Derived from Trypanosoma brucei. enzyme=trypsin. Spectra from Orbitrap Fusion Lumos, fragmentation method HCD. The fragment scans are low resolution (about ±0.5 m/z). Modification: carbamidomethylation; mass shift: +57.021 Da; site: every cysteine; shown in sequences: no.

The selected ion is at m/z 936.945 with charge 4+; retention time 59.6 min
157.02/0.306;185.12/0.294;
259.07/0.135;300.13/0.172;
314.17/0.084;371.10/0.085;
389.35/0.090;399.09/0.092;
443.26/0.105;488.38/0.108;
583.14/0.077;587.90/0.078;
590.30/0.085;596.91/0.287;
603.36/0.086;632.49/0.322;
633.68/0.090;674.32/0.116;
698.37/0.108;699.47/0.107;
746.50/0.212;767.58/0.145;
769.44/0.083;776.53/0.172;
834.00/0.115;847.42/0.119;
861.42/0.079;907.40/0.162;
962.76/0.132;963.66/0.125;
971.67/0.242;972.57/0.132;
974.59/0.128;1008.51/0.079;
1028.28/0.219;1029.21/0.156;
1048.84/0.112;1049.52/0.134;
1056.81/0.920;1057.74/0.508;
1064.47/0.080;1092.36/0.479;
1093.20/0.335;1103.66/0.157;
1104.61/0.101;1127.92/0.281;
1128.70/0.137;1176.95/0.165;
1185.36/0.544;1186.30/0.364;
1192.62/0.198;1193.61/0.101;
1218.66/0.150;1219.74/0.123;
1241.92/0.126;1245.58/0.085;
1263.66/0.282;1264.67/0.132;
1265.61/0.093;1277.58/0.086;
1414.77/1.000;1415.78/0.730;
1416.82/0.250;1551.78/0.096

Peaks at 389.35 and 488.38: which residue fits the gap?
The step is 99.03; valine (V) has residue mass 99.07 and matches it.

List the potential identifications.
ALEEFKESEEALDAAGIEFNHPVDENNEEVLTR, probability 0.99

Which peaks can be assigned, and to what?
m/z 1414.77: y12
m/z 1056.81: y18++
m/z 1415.78: y12 isotope
m/z 1185.36: y21++
m/z 1092.36: y19++
m/z 632.49: b11++
m/z 185.12: b2
m/z 596.91: b10++
m/z 1263.66: b11
m/z 1127.92: y20++
m/z 971.67: y16++
m/z 1028.28: y17++
m/z 746.50: y6
m/z 1192.62: b10
m/z 776.53: y13++
m/z 1103.66: y9
m/z 1218.66: y10
m/z 962.76: y16-H2O++ or b26+++
m/z 1264.67: b11 isotope
m/z 974.59: y8
m/z 1241.92: y22++
m/z 1219.74: y10 isotope
m/z 847.42: b7
m/z 488.38: y4
m/z 443.26: b4
m/z 1193.61: b10 isotope
m/z 1104.61: y9 isotope
m/z 1551.78: y13
m/z 389.35: y3
m/z 1277.58: y23++
m/z 590.30: b5
m/z 1245.58: b11-H2O
m/z 314.17: b3
m/z 587.90: b10-H2O++